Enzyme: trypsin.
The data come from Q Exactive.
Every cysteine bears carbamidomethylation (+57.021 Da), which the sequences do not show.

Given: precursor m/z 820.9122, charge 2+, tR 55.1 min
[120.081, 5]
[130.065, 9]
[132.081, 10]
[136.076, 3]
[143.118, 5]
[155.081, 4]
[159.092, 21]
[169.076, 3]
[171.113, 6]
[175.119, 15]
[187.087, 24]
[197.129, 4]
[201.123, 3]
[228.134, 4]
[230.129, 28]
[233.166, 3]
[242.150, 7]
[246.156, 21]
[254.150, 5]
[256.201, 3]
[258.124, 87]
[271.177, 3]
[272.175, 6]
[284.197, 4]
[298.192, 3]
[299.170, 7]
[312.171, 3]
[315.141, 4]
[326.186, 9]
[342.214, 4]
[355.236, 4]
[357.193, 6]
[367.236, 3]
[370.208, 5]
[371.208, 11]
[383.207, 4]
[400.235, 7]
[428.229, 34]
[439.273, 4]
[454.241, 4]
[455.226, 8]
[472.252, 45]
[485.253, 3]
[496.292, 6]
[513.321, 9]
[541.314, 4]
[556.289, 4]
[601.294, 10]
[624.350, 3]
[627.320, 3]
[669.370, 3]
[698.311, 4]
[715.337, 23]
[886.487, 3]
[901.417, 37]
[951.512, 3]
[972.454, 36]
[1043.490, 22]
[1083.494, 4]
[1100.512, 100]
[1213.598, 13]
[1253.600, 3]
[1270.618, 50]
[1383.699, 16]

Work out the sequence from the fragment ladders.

The neutral mass of the precursor (m/z 820.9122, 2+) is 1639.810 Da.

In the y series, reading runs from the C-terminus and begins at water plus a proton (19.018):
y1 175.119: +156.101 = R
y2 246.156: +71.037 = A
y4 472.252: +226.096 = possibly E + P (order not shown)
y5 601.294: +129.042 = E
y6 715.337: +114.043 = N
y7 901.417: +186.080 = W
y8 972.454: +71.037 = A
y9 1043.490: +71.036 = A
y10 1100.512: +57.022 = G
y11 1213.598: +113.086 = L/I
y12 1270.618: +57.020 = G
y13 1383.699: +113.081 = L/I
What is left from the last y ion to MH+: 257.12 = possibly A + W, or E + K, or E + Q (order not shown)

b series, reading in from the N-terminus, initial value a proton (1.007):
b2 258.124: +257.117 = possibly A + W, or E + Q (order not shown)
b3 371.208: +113.084 = L/I
b4 428.229: +57.021 = G
b5 541.314: +113.085 = L/I
b(n) 669.370: +128.056 = possibly Q, or A + G (order not shown)

What the steps support is [257.117 Da]LGLGAAWNE[226.096 Da]AR; they leave the rest open. Leu and Ile weigh the same, so both are written L.

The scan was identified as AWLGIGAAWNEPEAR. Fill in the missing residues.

AW weighs 257.116, for the gap of 257.117.
PE weighs 226.095, for the gap of 226.096.
Its calculated mass is 1639.811 Da, and the precursor gives 1639.810.

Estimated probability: 99%
Labelled peaks: {"175.119": "y1", "246.156": "y2", "472.252": "y4", "601.294": "y5", "715.337": "y6", "901.417": "y7", "972.454": "y8", "1043.490": "y9", "1100.512": "y10", "1213.598": "y11", "1270.618": "y12", "1383.699": "y13", "258.124": "b2", "371.208": "b3", "428.229": "b4", "541.314": "b5", "669.370": "b7", "454.241": "y4-H2O", "455.226": "y4-NH3", "698.311": "y6-NH3", "1083.494": "y10-NH3", "1253.600": "y12-NH3", "230.129": "a2", "400.235": "a4", "513.321": "a5", "143.118": "int LG-CO", "171.113": "int LG", "228.134": "int GIG", "242.150": "int IGA", "284.197": "int LGI", "299.170": "int GIGA", "357.193": "int WLG", "159.092": "imm. W"}